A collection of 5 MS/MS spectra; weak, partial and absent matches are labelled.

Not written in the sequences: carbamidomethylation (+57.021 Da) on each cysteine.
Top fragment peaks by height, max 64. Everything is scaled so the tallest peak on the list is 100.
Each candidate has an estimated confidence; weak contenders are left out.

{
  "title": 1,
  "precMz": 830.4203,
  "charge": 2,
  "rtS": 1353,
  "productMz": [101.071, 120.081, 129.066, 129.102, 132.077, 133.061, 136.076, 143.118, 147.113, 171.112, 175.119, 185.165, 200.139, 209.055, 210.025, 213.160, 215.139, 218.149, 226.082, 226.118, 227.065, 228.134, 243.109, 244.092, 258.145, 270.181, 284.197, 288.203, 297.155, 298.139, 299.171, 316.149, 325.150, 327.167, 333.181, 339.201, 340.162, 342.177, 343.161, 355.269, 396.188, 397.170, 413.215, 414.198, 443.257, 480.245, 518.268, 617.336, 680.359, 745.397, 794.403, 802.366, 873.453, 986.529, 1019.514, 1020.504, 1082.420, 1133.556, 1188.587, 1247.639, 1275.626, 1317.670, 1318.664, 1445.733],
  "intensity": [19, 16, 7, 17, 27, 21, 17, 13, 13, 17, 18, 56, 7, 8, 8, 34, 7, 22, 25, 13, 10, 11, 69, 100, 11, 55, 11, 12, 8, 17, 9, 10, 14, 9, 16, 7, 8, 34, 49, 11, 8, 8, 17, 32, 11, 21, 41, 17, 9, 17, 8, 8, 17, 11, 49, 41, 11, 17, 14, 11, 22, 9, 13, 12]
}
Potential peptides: {"N[Deamidated]QVALNPQNTVFDAK": "favoured", "NQ[Deamidated]VALNPQNTVFDAK": "outside chance"}
Peak labels (top candidate):
244.092 b2
1019.514 y9
343.161 b3
414.198 b4
226.082 b2-H2O
218.149 y2
480.245 y4
101.071 Q immonium
129.102 y1-H2O
1133.556 y10
120.081 F immonium
325.150 b3-H2O
1318.664 y12 13C
147.113 y1
284.197 int VAL
227.065 b2-NH3
316.149 y3-NH3
1317.670 y12
299.171 int QVA
680.359 y6
396.188 b4-H2O
340.162 int NPQ
794.403 y7
397.170 b4-NH3
200.139 y2-H2O

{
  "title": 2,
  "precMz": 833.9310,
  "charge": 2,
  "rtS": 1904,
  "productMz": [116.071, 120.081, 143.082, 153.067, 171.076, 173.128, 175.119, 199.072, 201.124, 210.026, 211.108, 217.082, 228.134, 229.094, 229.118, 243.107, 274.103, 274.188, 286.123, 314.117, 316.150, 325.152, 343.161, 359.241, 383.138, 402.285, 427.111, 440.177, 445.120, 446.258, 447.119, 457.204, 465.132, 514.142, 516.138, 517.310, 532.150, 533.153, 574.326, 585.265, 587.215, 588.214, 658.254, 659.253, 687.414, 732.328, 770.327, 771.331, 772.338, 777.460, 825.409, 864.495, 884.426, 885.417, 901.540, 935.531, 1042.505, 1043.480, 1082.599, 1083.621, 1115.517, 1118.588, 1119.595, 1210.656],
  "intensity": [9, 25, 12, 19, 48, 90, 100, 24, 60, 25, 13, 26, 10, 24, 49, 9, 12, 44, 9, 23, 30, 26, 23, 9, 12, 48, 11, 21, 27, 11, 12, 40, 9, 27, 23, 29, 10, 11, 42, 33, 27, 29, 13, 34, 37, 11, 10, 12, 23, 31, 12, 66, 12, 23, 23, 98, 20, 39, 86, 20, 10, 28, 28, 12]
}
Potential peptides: {"[Formyl]-SLNNQFASFIDKVR": "favoured", "S[Formyl]LNNQFASFIDKVR": "outside chance"}
Peak labels (top candidate):
175.119 y1
935.531 y8
1082.599 y9
864.495 y7
201.124 a2
229.118 b2
402.285 y3
274.188 y2
457.204 b4
585.265 b5
777.460 y6
517.310 y4
325.152 b3-H2O
120.081 F immonium
229.094 int NN
343.161 b3
440.177 b4-NH3
211.108 b2-H2O
1210.656 y10
732.328 b6
228.134 int LN
243.107 int NQ

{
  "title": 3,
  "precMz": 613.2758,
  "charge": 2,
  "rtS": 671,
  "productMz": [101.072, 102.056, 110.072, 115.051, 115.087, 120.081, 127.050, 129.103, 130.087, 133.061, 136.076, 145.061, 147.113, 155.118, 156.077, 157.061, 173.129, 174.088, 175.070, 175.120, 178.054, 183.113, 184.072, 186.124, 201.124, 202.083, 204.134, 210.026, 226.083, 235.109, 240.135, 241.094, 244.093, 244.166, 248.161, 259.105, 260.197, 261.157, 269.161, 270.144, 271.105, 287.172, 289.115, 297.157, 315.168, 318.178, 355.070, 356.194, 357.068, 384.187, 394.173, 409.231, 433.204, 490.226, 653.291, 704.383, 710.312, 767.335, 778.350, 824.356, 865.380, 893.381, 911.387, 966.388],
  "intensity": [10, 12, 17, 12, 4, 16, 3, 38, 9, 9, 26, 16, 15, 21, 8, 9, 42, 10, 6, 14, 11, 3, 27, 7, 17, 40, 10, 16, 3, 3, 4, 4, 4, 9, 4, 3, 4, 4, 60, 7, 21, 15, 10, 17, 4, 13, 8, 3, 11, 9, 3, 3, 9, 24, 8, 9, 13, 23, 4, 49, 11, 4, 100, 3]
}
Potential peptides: {"GGSISGGGYGS[Formyl]GGGK": "probable"}
Peak labels:
911.387 y11
824.356 y10
173.129 int SI-CO
202.083 b3
129.103 y1-H2O
184.072 b3-H2O
136.076 Y immonium
490.226 y6
767.335 y9
201.124 int SI
297.157 b4-H2O
145.061 int GS
287.172 a4
147.113 y1
318.178 y4
710.312 y8
115.051 b2
204.134 y2
174.088 a3
384.187 b5-H2O
130.087 y1-NH3
433.204 y5
653.291 y7
186.124 y2-H2O
893.381 y11-H2O
315.168 b4
261.157 y3
183.113 int SI-H2O
259.105 int SGGG
127.050 int GS-H2O

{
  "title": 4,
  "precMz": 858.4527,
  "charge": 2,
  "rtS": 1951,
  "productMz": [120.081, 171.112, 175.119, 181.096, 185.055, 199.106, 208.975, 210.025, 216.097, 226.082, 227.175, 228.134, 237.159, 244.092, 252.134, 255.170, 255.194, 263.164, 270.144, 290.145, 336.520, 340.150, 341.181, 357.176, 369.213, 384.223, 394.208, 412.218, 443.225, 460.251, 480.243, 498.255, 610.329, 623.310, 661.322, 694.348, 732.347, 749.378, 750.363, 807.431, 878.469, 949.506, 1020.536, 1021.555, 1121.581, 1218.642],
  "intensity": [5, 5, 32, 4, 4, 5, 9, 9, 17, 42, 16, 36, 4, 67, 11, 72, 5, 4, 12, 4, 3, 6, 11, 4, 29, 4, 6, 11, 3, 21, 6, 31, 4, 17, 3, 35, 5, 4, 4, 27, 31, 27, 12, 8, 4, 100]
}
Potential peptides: {"[Formyl]-IINEPTAAAIAYGLDR": "favoured"}
Peak labels:
1218.642 y12
255.170 b2
244.092 int NE
226.082 int NE-H2O
228.134 int IN
694.348 y6
175.119 y1
498.255 b4
878.469 y8
369.213 b3
807.431 y7
949.506 y9
460.251 y4
623.310 y5
216.097 int NE-CO
227.175 a2
1020.536 y10
270.144 int PTA
341.181 int PTAA
412.218 int PTAAA
252.134 int PTA-H2O
480.243 b4-H2O
171.112 int GL
199.106 int PT
1121.581 y11
750.363 b7-NH3
749.378 b7-H2O
357.176 int INE
290.145 y2
237.159 b2-H2O
181.096 int PT-H2O
443.225 y4-NH3

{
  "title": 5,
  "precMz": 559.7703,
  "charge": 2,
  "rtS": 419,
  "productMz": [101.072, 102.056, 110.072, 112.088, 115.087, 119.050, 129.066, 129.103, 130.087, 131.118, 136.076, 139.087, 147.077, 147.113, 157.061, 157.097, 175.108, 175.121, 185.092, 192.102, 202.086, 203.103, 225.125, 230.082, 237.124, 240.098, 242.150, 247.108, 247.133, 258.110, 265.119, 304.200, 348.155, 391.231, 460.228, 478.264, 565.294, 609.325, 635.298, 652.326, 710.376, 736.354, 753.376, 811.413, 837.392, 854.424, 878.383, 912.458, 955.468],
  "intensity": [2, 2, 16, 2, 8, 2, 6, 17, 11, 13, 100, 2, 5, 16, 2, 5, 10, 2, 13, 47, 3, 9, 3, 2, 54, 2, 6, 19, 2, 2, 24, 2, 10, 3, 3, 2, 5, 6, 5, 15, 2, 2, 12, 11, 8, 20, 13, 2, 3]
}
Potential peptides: {"YTTTSSSSR[Deamidated]K": "probable"}
Peak labels:
136.076 Y immonium
237.124 a2
265.119 b2
854.424 y8
247.108 b2-H2O
129.103 y1-H2O
147.113 y1
652.326 y6
185.092 int TT-H2O
753.376 y7
130.087 y1-NH3
175.108 int TT-CO
348.155 b3-H2O
203.103 int TT
837.392 y8-NH3
565.294 y5
635.298 y6-NH3
955.468 y9
391.231 y3
304.200 y2
478.264 y4
736.354 y7-NH3

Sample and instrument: The sample is from Homo sapiens. Affinity purification of GFP-tagged TLNRD1 versus GFP alone from transiently transfected HEK293T cells to identify TLNRD1 binding partners. Three biological replicates per bait were analysed by LC-MS/MS. Cleaved with trypsin. Tandem mass spectra were obtained on Orbitrap Fusion Lumos by means of HCD fragmentation.